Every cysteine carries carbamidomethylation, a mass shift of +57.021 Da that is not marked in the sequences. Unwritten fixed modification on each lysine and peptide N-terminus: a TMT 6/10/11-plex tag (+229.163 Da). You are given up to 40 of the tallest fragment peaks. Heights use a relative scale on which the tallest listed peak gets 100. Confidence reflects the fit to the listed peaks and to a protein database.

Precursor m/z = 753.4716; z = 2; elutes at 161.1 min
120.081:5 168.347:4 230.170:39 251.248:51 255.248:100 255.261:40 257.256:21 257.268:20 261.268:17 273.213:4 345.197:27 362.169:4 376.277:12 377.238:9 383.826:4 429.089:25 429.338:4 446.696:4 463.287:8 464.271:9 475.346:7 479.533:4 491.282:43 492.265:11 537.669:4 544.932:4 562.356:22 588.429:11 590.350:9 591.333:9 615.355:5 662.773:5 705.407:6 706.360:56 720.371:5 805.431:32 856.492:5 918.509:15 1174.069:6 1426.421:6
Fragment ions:
y(1) +K 376.28
y(2) +V 475.35
y(3) +L 588.43
b(1) +D 345.20
b(2) +F 492.27
b(3) +V 591.33
b(4) +D 706.36
b(5) +V 805.43
b(6) +I 918.51
a(2) 464.27
int. FVD 362.17
immonium F 120.08
whole tag 230.17
ID: DFVDVILVK (prob. 99%)
Calculated monoisotopic mass: 1504.9271 Da
Precursor mass error: +1.1 ppm
Intensity explained: 35%
Bonds covered: 8 of 8
Protein match: StAR related lipid transfer domain containing 5 (A0A3Q2GLW4)
Organism: Cyprinodon variegatus
Observed mass: 1504.929 Da
Stretches of unproven order: none

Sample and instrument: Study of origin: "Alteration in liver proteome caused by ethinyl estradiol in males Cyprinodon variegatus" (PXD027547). The sample was taken from Cyprinodon variegatus. Sample conditions: run type: fraction series; material: liver; sex: male; TMT mix: 5 ethinyl estradiol 100 ng/L pools and 5 solvent control (DMSO) pools; time: 7 days exposure. Enzymatic digestion was performed using trypsin. MS used: LTQ Orbitrap Elite.